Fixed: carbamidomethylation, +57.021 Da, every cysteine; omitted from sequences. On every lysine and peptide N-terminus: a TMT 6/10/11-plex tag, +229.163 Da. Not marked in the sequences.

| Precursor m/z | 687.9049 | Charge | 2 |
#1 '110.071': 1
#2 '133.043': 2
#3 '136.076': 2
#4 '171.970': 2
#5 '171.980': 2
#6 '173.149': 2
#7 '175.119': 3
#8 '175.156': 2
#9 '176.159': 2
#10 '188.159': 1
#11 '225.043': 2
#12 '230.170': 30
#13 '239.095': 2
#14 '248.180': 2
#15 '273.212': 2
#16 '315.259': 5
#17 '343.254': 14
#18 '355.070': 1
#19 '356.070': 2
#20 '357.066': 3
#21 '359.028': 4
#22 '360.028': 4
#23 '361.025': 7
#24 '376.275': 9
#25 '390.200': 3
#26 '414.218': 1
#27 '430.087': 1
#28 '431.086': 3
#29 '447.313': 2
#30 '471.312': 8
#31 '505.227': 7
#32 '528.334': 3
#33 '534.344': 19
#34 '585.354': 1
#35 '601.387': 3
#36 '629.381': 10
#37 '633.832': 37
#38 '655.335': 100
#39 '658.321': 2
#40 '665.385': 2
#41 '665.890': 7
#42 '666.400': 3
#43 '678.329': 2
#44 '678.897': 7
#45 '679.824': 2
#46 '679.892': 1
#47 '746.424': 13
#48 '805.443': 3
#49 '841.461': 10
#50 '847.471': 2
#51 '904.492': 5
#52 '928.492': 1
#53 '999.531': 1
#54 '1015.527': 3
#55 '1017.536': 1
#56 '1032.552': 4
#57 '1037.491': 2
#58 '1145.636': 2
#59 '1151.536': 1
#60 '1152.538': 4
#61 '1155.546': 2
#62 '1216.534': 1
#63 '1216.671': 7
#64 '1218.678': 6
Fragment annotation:
y1 376.275
y2 447.313
y3 534.344
y5 746.424
y6 847.471
y7 904.492
y8 1032.552
b1 343.254
b2 471.312
b3 528.334
b4 629.381
b6 841.461
b7 928.492
b8 999.531
y8-NH3 1015.527
a1 315.259
a4 601.387
p-H2O 2+ 678.897
whole tag 230.170
Matches:
- LQGTPDSAK	near certain, 99%
Modified residues: only the fixed ones
Molecular formula: C54[13C]8H105N13[15N]2O19
Theoretical neutral mass: 1373.7920 Da
Mass error: +2.3 ppm
Share of listed intensity explained: 37%
Neutral mass: 1373.795 Da

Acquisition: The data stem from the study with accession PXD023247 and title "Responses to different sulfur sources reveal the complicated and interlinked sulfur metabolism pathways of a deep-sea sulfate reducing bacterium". Biological source: Oceanidesulfovibrio marinus. Sample conditions: run type: fraction series; strain: CS1; material: cells. Proteins were cut into peptides with trypsin. Which instrument and fragmentation? Q Exactive Plus and HCD.